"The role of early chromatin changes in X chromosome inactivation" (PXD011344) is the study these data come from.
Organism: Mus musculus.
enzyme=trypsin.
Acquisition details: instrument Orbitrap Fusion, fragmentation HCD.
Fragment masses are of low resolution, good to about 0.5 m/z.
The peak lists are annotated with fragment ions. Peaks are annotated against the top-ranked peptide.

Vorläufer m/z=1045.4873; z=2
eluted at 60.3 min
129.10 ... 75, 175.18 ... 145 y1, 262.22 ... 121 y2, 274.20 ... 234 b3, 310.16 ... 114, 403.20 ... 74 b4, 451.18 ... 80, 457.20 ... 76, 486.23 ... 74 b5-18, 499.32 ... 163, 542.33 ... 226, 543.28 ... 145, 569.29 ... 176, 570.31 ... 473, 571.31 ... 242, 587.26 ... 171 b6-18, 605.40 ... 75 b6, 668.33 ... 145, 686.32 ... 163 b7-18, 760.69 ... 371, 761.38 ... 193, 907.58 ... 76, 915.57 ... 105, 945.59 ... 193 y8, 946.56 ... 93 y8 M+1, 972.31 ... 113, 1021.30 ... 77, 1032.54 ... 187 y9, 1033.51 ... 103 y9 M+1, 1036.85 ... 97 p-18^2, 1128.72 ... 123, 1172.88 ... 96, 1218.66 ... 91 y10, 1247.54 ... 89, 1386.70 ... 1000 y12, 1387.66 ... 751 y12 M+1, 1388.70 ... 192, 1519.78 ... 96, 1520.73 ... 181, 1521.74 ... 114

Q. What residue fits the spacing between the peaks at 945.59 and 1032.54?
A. For a gap of 86.95, the match is serine (S), with residue mass 87.03.

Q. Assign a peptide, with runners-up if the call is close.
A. SADETTVPAWSPQLTEDSR, 0.99

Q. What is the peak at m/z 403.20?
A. m/z: 403.20 | Ion: b4 | Description: the first 4 residues (SADE), charge 1+

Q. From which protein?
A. Dapper homolog 2 (Dact2, Q7TN08), residues 168 to 186.

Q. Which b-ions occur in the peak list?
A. b3, b4 and b6.